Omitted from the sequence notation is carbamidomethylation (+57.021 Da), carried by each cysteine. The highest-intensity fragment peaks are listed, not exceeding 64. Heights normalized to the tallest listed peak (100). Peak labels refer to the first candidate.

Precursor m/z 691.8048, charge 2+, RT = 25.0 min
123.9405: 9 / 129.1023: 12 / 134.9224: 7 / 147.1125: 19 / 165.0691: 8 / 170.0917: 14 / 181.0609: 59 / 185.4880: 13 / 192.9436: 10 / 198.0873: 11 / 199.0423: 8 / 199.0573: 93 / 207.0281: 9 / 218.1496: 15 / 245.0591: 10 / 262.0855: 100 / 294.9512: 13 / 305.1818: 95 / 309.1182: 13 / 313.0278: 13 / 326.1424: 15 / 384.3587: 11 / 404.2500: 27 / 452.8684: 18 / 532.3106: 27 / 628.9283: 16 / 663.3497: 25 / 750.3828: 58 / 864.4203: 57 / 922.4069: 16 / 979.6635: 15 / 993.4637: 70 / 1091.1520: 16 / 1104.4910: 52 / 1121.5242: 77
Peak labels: 129.1023 [y_1-H2O] | 147.1125 [y_1] | 198.0873 [b_2-CH4SO] | 218.1496 [y_2] | 245.0591 [b_2-NH3] | 262.0855 [b_2] | 305.1818 [y_3] | 404.2500 [y_4] | 532.3106 [y_5] | 663.3497 [y_6] | 750.3828 [y_7] | 864.4203 [y_8] | 993.4637 [y_9] | 1104.4910 [y_10-NH3] | 1121.5242 [y_10]
Potential peptides:
  NM(+15.99)QENSMQVSAK - high, 99%
Precursor mass error: -1.1 ppm | Explained intensity: 64% | Backbone bonds with an ion: 10 of 11 | Source protein: Glypican-6 (GPC6, Q9Y625) | Observed mass: 1381.595 Da | Order not shown by the fragments: N1-M2

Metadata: The sample under study is from Homo sapiens. Frag. method: HCD.